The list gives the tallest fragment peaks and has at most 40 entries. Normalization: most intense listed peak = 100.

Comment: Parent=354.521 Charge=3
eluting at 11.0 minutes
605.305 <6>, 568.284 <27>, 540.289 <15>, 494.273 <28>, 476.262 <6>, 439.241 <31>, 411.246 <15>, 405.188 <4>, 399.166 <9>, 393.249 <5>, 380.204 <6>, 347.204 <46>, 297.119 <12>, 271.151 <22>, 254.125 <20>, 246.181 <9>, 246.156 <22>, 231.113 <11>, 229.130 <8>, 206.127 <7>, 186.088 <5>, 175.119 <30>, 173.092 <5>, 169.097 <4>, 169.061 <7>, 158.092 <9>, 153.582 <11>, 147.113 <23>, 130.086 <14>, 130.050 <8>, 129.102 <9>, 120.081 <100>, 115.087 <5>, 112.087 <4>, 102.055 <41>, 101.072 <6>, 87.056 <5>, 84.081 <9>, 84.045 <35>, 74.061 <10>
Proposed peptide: NRPAEFTAR
Posterior probability: 99%
Elemental formula: C45H72N16O14 | Calculated mass: 1060.5414 Da | Share of listed intensity explained: 76% | Backbone bonds with an ion: 6 of 8 | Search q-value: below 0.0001
Peaks accounted for:
605.305 <6> = y5-H2O, 568.284 <27> = b5, 540.289 <15> = a5, 494.273 <28> = y4, 476.262 <6> = y4-H2O, 439.241 <31> = b4, 411.246 <15> = a4, 405.188 <4> = ?, 399.166 <9> = ?, 393.249 <5> = ?, 380.204 <6> = ?, 347.204 <46> = y3, 297.119 <12> = ?, 271.151 <22> = b2, 254.125 <20> = b2-NH3, 246.181 <9> = ?, 246.156 <22> = y2, 231.113 <11> = ?, 229.130 <8> = y2-NH3, 206.127 <7> = ?, 186.088 <5> = ?, 175.119 <30> = y1, 173.092 <5> = internal-TA, 169.097 <4> = internal-PA, 169.061 <7> = ?, 158.092 <9> = y1-NH3, 153.582 <11> = ?, 147.113 <23> = ?, 130.086 <14> = ?, 130.050 <8> = ?, 129.102 <9> = ?, 120.081 <100> = Imm-F, 115.087 <5> = ?, 112.087 <4> = Imm-R-NH3, 102.055 <41> = Imm-E, 101.072 <6> = ?, 87.056 <5> = a1, 84.081 <9> = ?, 84.045 <35> = Imm-E-H2O, 74.061 <10> = Imm-T

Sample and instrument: The digestion used trypsin. Fragmented using HCD.